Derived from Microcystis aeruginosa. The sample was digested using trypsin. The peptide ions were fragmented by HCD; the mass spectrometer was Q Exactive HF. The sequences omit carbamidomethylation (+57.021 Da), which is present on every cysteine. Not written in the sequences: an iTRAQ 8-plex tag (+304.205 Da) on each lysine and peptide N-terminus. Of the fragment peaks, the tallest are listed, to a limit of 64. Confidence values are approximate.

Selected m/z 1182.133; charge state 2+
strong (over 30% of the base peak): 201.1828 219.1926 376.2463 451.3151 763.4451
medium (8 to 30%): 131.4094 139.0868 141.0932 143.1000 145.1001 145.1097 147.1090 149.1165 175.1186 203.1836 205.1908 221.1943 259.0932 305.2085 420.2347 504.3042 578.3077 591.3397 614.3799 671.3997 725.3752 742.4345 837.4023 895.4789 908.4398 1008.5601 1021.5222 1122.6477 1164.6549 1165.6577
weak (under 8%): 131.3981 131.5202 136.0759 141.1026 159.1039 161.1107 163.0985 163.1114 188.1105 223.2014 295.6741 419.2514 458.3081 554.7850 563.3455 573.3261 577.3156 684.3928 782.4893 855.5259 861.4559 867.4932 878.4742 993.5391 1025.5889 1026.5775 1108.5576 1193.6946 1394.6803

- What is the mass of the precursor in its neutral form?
  First m/z − 1.00728, then × 2: 2362.251 Da.

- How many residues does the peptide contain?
  17 amino acid residues.

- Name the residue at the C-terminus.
  Lysine (K).

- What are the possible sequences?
  AQSMDALSSQANLAGYK - probable

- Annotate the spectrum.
  136.0759 [immonium Y]; 305.2085 [cleaved tag]; 376.2463 [b1]; 451.3151 [y1]; 504.3042 [b2]; 563.3455 [a3]; 573.3261 [b3-H2O]; 591.3397 [b3]; 614.3799 [y2]; 671.3997 [y3]; 742.4345 [y4]; 837.4023 [b5]; 855.5259 [y5]; 908.4398 [b6]; 1021.5222 [b7]; 1108.5576 [b8]; 1394.6803 [b11]

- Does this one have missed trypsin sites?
  Count: 0.

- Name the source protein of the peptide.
  proton-translocating NAD(P)(+) transhydrogenase (MAE_61960, B0JKG4), residues 126 to 142.

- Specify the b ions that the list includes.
  b1, b2, b3, b5, b6, b7, b8 and b11.

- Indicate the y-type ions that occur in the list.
  y1, y2, y3, y4 and y5.